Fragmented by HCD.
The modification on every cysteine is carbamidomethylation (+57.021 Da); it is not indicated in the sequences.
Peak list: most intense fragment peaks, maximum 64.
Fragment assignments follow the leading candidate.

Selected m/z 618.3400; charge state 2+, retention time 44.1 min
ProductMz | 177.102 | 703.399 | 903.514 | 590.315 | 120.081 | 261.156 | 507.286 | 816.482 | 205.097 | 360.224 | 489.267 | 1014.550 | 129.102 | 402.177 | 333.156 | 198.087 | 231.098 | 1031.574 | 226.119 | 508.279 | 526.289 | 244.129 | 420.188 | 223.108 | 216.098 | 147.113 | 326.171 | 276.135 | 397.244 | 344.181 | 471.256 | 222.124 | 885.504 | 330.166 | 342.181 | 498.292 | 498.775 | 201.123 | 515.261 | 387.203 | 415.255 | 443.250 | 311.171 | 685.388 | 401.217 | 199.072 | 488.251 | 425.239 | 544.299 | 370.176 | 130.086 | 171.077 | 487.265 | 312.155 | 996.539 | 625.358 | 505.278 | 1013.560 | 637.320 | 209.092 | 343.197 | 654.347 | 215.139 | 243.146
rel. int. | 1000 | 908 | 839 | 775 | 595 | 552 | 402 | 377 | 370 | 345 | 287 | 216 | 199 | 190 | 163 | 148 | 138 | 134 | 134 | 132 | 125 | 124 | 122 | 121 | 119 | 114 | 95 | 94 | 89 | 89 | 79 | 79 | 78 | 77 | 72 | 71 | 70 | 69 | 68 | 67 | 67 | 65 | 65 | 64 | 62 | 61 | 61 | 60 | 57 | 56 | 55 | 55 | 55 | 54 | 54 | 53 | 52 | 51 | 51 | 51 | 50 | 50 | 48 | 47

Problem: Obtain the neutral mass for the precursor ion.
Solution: 1234.665 Da, calculated as (m/z − 1.00728) × 2.

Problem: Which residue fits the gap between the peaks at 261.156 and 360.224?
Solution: With a residue mass of 99.068, valine (V) matches the gap of 99.068.

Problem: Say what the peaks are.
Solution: y1 +K at 147.11; y2 +N at 261.16; y3 +V at 360.22; y4 +E at 489.27; y5 +T at 590.32; y6 +L at 703.40; y7 +L at 816.48; y8 +S at 903.51; y9 +Q at 1031.57; b2 +GF at 205.10; b3 +Q at 333.16; b4 +S at 420.19; y1-H2O at 129.10; y1-NH3 at 130.09; y2-H2O at 243.15; y2-NH3 at 244.13; y3-NH3 at 343.20; y4-H2O at 471.26; y6-H2O at 685.39; y8-H2O at 885.50; y9-H2O at 1013.56; y9-NH3 at 1014.55; y9-H2O++ at 507.29; b4-H2O at 402.18; b5-H2O at 515.26; a2 at 177.10; int. QS-H2O at 198.09; int. SL at 201.12; int. LT at 215.14; int. QS at 216.10; int. TE at 231.10; int. FQ at 276.14; int. TEV-H2O at 312.16; int. LTE-H2O at 326.17; int. TEV at 330.17; int. LTE at 344.18; int. SLLT at 415.26; int. LTEV at 443.25; F immonium at 120.08

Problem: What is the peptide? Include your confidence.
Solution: {"GFQSLLTEVNK": "fairly confident, 90%"}